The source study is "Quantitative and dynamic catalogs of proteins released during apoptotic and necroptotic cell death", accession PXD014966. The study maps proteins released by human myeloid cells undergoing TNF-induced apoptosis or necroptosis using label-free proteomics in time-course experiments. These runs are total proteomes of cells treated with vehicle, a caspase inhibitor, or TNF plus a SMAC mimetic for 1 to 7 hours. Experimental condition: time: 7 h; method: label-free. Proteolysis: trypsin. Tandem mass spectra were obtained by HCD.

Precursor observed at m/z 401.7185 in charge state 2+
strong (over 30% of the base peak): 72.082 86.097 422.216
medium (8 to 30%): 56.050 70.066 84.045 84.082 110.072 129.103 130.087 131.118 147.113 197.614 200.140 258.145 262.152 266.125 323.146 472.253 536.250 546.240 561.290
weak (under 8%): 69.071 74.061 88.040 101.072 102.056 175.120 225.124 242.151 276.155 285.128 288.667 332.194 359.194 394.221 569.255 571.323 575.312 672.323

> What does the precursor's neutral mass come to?
That works out to 801.422 Da: (m/z − 1.00728) × 2.

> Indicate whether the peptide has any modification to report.
No, none.

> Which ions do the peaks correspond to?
{"147.113": "y1 +K", "276.155": "y2 +E", "561.290": "y5 +GEV", "242.151": "b2 +LQ", "129.103": "y1-H2O", "130.087": "y1-NH3", "258.145": "y2-H2O", "672.323": "y6-NH3", "225.124": "b2-NH3", "72.082": "imm. V", "84.045": "imm. E-H2O", "84.082": "imm. K-NH3", "86.097": "imm. L/I", "101.072": "imm. Q", "102.056": "imm. E"}

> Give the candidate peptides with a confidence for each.
LQGEVEK
Probability: 0.90